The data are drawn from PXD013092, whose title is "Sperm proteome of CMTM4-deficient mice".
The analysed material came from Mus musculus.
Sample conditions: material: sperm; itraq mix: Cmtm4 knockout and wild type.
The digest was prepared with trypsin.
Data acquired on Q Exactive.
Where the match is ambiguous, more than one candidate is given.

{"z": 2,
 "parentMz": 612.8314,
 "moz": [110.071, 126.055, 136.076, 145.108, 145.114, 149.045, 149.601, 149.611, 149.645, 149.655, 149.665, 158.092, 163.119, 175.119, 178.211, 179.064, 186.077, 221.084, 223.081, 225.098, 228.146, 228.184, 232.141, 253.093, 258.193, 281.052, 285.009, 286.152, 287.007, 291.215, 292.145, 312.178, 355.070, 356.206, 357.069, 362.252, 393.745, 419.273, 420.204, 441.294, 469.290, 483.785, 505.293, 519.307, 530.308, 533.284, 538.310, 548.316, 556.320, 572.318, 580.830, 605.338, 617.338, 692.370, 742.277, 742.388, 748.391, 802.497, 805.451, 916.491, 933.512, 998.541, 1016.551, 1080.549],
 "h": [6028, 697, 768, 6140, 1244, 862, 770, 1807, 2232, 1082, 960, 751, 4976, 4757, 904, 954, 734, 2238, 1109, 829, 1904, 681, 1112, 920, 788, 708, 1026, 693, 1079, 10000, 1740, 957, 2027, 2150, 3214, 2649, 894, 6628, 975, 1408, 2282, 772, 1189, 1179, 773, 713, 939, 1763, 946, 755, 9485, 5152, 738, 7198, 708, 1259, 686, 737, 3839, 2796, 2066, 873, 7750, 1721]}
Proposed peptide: [iTRAQ4plex]-M[Oxidation]QLSGEGAK[iTRAQ4plex]
Confidence: 0.90
Runners-up: none in contention
Theoretical neutral mass: 1223.6424 Da | Explained intensity: 51% | Cleavages seen: 8 of 8 | Protein: Mitochondrial 2-oxoglutarate/malate carrier protein (Slc25a11, Q9CR62) | Location: 49-57 | Species: Mus musculus | Observed mass: 1223.648 Da | Order taken from the database: none
Peak labels:
ion	m/z
intact tag	145.108
y1	291.215
b1	292.145
b2-CH4SO	356.206
y2	362.252
y3	419.273
b2	420.204
b3-CH4SO	469.290
a3	505.293
y4-H2O	530.308
b3	533.284
y4	548.316
b4-CH4SO	556.320
precursor-CH4SO^2	580.830
y5	605.338
y6	692.370
b6-CH4SO	742.388
y7	805.451
y8-NH3	916.491
y8	933.512